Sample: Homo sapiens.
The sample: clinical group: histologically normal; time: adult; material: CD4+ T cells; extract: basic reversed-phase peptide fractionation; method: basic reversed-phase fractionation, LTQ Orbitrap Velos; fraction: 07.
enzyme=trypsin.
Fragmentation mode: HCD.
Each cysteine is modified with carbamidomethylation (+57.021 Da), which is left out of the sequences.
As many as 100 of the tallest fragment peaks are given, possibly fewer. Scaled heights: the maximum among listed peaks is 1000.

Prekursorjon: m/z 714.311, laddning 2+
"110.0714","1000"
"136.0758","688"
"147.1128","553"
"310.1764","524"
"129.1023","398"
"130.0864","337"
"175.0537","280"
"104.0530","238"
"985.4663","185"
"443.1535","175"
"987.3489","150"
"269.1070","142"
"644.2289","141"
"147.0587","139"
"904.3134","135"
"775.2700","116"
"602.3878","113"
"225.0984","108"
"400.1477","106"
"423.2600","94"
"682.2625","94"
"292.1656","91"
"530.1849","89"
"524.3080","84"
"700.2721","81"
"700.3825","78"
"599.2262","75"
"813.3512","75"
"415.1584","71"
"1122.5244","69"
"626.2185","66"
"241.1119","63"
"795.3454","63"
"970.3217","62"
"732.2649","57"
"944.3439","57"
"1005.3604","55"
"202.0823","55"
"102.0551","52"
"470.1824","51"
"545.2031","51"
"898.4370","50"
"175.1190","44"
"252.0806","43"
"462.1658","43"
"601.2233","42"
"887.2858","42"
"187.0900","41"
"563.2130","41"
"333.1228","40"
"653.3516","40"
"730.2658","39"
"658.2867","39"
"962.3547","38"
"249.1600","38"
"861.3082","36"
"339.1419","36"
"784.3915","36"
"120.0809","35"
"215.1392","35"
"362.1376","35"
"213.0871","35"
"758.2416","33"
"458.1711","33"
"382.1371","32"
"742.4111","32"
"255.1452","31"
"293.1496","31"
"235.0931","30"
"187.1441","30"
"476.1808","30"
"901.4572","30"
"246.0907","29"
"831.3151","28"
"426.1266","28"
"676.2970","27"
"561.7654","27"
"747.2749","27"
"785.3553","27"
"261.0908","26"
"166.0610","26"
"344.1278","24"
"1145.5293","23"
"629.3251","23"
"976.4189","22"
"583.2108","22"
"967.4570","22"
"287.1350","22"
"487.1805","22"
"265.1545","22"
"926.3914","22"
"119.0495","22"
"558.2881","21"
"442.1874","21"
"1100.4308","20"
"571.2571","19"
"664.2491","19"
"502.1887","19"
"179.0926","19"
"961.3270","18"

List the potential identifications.
(carb)-MMHSNMETLYK (very strong)

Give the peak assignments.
[(147.1128, "y1"), (310.1764, "y2"), (423.2600, "y3"), (524.3080, "y4"), (653.3516, "y5"), (784.3915, "y6"), (898.4370, "y7"), (985.4663, "y8"), (1122.5244, "y9"), (561.7654, "y9++"), (175.0537, "b1"), (443.1535, "b3"), (530.1849, "b4"), (644.2289, "b5"), (775.2700, "b6"), (904.3134, "b7"), (1005.3604, "b8"), (129.1023, "y1-H2O"), (130.0864, "y1-NH3"), (292.1656, "y2-H2O"), (293.1496, "y2-NH3"), (967.4570, "y8-H2O"), (626.2185, "b5-H2O"), (758.2416, "b6-NH3"), (887.2858, "b7-NH3"), (987.3489, "b8-H2O"), (1100.4308, "b9-H2O"), (147.0587, "a1"), (415.1584, "a3"), (502.1887, "a4"), (747.2749, "a6"), (187.1441, "internal TL-CO"), (202.0823, "internal SN"), (215.1392, "internal TL"), (225.0984, "internal HS"), (241.1119, "internal MH-CO"), (246.0907, "internal NM"), (261.0908, "internal ME"), (269.1070, "internal MH"), (333.1228, "internal SNM"), (339.1419, "internal HSN"), (344.1278, "internal MET-H2O"), (362.1376, "internal MET"), (462.1658, "internal SNME"), (470.1824, "internal MHSN"), (476.1808, "internal NMET"), (102.0551, "E immonium"), (104.0530, "M immonium"), (110.0714, "H immonium"), (136.0758, "Y immonium")]

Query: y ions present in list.
y1, y2, y3, y4, y5, y6, y7, y8 and y9.

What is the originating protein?
Protein diaphanous homolog 1 (DIAPH1, O60610), residues 1106 to 1116.

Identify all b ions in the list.
b1, b3, b4, b5, b6, b7 and b8.

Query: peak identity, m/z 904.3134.
m/z 904.3134 = b7; the first 7 residues (MMHSNME), charge 1+.